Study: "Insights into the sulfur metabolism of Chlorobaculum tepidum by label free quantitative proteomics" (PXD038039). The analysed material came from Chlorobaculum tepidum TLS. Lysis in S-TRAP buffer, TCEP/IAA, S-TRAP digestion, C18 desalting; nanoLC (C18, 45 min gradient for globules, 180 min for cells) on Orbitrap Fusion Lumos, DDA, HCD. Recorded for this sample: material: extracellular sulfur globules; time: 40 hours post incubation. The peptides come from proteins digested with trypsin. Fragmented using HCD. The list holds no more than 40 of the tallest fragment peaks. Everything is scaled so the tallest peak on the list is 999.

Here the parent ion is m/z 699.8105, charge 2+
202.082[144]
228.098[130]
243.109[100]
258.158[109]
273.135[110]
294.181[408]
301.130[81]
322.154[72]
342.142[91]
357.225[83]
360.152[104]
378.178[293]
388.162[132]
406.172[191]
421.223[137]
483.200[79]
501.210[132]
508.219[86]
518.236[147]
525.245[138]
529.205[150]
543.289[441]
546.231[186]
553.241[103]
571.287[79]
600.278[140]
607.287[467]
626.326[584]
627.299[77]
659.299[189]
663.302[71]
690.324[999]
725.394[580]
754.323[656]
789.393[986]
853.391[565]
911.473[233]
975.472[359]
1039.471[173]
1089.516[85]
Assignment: ASSNWVM(ox)GEVM(ox)R
Probability: 0.99
Next best: -
Formula: C57H91N17O20S2
Theoretical neutral mass: 1397.6068 Da
Matched intensity: 61%
Source protein: Aspartyl/glutamyl-tRNA(Asn/Gln) amidotransferase subunit B (gatB, Q8KAE8)
Position in protein: 340-351
Neutral mass: 1397.606 Da
Residues whose order the peaks leave open: A1-N4, G8-E9, M11-R12
Peak assignments:
202.082[144] (unknown)
228.098[130] (b3-H2O)
243.109[100] (unknown)
258.158[109] (y2-CH4SO)
273.135[110] (unknown)
294.181[408] (unknown)
301.130[81] (unknown)
322.154[72] (y2)
342.142[91] (b4-H2O)
357.225[83] (y3-CH4SO)
360.152[104] (b4)
378.178[293] (unknown)
388.162[132] (SNW internal)
406.172[191] (unknown)
421.223[137] (y3)
483.200[79] (unknown)
501.210[132] (unknown)
508.219[86] (unknown)
518.236[147] (a5)
525.245[138] (unknown)
529.205[150] (b5-NH3)
543.289[441] (y5-CH4SO)
546.231[186] (b5)
553.241[103] (unknown)
571.287[79] (unknown)
600.278[140] (unknown)
607.287[467] (y5)
626.326[584] (unknown)
627.299[77] (unknown)
659.299[189] (unknown)
663.302[71] (unknown)
690.324[999] (y6-CH4SO)
725.394[580] (unknown)
754.323[656] (y6)
789.393[986] (y7-CH4SO)
853.391[565] (y7)
911.473[233] (unknown)
975.472[359] (y8-CH4SO)
1039.471[173] (y8)
1089.516[85] (y9-CH4SO)